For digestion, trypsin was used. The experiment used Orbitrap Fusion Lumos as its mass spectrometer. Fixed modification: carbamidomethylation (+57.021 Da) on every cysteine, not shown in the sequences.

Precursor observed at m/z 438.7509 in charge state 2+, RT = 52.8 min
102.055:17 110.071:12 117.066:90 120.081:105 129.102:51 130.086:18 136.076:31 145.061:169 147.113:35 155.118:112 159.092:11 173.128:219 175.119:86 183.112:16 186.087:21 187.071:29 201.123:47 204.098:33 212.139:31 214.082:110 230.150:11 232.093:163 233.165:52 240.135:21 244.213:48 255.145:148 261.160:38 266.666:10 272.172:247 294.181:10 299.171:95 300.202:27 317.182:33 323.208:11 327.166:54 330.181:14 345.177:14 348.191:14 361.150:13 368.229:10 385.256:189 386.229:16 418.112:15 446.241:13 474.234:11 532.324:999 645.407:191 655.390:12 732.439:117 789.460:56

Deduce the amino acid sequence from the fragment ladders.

With a charge of 2+, the precursor at m/z 438.7509 amounts to 875.487 Da as a neutral molecule.

y ions read from the C-terminal end; the starting point is water plus a proton (19.018):
y1 175.119: +156.101 = R
y2 272.172: +97.053 = P
y3 385.256: +113.084 = L/I
y4 532.324: +147.068 = F
y5 645.407: +113.083 = L/I
y6 732.439: +87.032 = S
y7 789.460: +57.021 = G
Whole peptide (MH+) minus the last y ion: 87.03 = S

The b series is read from the N-terminus and starts from a proton (1.007):
b2 145.061: +144.054 = maybe G + S; order not shown
b3 232.093: +87.032 = S
b4 345.177: +113.084 = L/I

The peptide SGSIFIPR is the match, with a theoretical mass of 875.487 Da. Caveat: nothing in these steps tells L from I.

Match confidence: secure
Fragment annotation: 117.07 is a2, 120.08 is imm. F, 145.06 is b2, 173.13 is internal-SI-CO, 175.12 is y1, 183.11 is internal-SI-H2O, 201.12 is internal-SI, 204.10 is a3, 214.08 is b3-H2O, 232.09 is b3, 233.17 is internal-IF-CO, 255.15 is y2-NH3, 261.16 is internal-IF, 266.67 is y4 2+, 272.17 is y2, 317.18 is a4, 323.21 is y5 2+, 327.17 is b4-H2O, 330.18 is internal-SIF-H2O, 345.18 is b4, 348.19 is internal-SIF, 368.23 is y3-NH3, 385.26 is y3, 386.23 is y7-H2O 2+, 474.23 is b5-H2O, 532.32 is y4, 645.41 is y5, 732.44 is y6, 789.46 is y7